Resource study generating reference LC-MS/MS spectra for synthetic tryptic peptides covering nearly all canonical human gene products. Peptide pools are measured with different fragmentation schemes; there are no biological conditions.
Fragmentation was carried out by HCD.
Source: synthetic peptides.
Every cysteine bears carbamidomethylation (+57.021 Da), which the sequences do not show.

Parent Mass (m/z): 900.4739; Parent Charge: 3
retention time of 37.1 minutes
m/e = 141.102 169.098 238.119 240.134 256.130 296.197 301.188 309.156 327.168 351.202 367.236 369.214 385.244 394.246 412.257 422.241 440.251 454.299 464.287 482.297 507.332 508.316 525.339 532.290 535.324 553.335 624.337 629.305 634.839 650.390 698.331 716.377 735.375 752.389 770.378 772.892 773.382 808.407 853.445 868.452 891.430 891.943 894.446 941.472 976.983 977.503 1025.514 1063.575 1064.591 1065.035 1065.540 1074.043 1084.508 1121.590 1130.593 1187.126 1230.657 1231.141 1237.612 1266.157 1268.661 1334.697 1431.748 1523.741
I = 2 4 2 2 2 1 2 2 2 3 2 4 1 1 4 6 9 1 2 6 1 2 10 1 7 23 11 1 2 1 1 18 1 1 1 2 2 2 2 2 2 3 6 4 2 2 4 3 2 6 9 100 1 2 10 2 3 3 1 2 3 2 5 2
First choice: APASLLPPAPEHSPPSSPLTQPPEGPK
Reliability: near certain
Calculated mass: 2698.3966 Da
Matched intensity: 86%
Backbone bonds with an ion: 15 of 26
Observed mass: 2698.400 Da
Residues the ladder does not order: A1-P2, P10-S13, P15-S17, P18-L19, P22-E24, G25-K27
Explained peaks: 141.102: a(2), 169.098: b(2), 238.119: int. PAS-H2O, 240.134: b(3), 256.130: int. PAS, 301.188: y(3), 309.156: b(4)-H2O, 327.168: b(4), 369.214: int. PASL, 385.244: int. ASLL, 412.257: a(5), 422.241: b(5)-H2O, 440.251: b(5), 482.297: int. PASLL, 525.339: a(6), 532.290: y(10)^2, 535.324: b(6)-H2O, 553.335: b(6), 624.337: y(6), 629.305: int. PPAPEH, 634.839: b(13)^2, 650.390: b(7), 716.377: y(14)^2, 735.375: y(7)-NH3, 752.389: y(7), 853.445: y(8), 941.472: y(18)^2, 976.983: y(19)^2, 1025.514: y(20)^2, 1063.575: y(10), 1065.035: y(21)-H2O^2, 1065.540: y(21)-NH3^2, 1074.043: y(21)^2, 1121.590: y(22)-H2O^2, 1130.593: y(22)^2, 1187.126: y(23)^2, 1230.657: y(24)^2, 1266.157: y(25)^2, 1268.661: b(13), 1334.697: y(13), 1431.748: y(14)